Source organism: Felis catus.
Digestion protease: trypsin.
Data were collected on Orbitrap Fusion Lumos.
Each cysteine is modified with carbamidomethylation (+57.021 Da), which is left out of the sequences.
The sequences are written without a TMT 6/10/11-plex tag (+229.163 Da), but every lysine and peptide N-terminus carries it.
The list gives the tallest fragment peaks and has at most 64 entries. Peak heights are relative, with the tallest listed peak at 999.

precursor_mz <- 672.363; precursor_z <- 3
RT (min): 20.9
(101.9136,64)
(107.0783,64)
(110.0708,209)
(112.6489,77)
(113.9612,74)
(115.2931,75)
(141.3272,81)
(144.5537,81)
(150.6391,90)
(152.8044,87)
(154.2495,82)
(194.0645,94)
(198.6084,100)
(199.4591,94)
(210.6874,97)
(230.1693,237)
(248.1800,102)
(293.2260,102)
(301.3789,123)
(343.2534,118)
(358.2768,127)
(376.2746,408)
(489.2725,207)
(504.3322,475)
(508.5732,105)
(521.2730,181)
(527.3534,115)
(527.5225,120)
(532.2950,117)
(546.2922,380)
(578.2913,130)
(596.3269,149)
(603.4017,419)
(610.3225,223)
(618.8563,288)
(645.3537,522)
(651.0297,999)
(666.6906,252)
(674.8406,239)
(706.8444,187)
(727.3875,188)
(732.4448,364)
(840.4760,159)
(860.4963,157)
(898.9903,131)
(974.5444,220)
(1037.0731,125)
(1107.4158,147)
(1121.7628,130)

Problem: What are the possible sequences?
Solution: RM(+15.99)EELHNQEVQK
Match confidence: confident

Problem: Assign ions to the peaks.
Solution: y1 = 376.27, y2 = 504.33, y3 = 603.40, y4 = 732.44, y5 = 860.50, y6 = 974.54, b6^2+ = 521.27, b7^2+ = 578.29, b9^2+ = 706.84, b4-CH4SO = 727.39, b5-CH4SO = 840.48, a1 = 358.28, prec-CH4SO^3+ = 651.03, prec-NH3^3+ = 666.69, immonium H = 110.07, intact tag = 230.17

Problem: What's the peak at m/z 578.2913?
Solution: m/z: 578.2913 | Ion: b7^2+ | Description: the first 7 residues (RMEELHN), charge 2+

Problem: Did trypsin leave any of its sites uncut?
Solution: The missed-cleavage count is 1, with no cut after R1.

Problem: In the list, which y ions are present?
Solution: y1, y2, y3, y4, y5 and y6.

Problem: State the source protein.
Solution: RRM domain-containing protein (NONO, A0ABI7X1L1), residues 324 to 335.